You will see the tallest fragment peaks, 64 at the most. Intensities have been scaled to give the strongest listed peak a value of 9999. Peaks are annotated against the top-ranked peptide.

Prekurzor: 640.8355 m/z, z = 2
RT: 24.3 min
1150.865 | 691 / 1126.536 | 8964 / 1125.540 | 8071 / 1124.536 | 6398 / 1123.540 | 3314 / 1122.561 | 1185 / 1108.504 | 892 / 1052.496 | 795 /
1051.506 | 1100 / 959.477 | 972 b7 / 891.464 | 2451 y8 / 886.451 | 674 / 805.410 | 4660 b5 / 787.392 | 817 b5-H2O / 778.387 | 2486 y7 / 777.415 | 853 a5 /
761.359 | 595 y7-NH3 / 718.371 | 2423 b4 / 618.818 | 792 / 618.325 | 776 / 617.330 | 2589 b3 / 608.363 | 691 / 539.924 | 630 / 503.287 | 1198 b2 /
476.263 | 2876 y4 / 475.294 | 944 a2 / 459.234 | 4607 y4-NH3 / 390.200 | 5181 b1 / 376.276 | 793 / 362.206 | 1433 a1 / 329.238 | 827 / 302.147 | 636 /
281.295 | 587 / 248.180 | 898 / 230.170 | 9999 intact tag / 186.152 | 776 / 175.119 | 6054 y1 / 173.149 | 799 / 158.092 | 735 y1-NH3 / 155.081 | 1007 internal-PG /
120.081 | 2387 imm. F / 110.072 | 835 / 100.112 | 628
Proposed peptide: [+229.1629]-C[+57.0215]INTSPGFR [99%]
Mods: a TMT 6/10/11-plex tag on the N-terminus and carbamidomethylation on C1
Elemental formula: C52[13C]4H90N15[15N]O16S
Calculated mass: 1279.6546 Da
Mass error: +1.4 ppm
Share of listed intensity explained: 57%
Cleavages seen: 7 of 8
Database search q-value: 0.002
Taxon: Homo sapiens
Measured neutral mass: 1279.656 Da
Residues the ladder does not order: P6-G7

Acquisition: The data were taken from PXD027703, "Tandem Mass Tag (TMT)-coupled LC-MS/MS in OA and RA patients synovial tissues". Organism(s): Homo sapiens. Experimental condition: run type: fraction series; material: synovial tissue; mixed groups: rheumatoid arthritis pools and osteoarthritis pools; extract: high pH reversed-phase peptide fraction. The proteins were cleaved with trypsin. The measurements used Q Exactive as the mass spectrometer and HCD for fragmentation.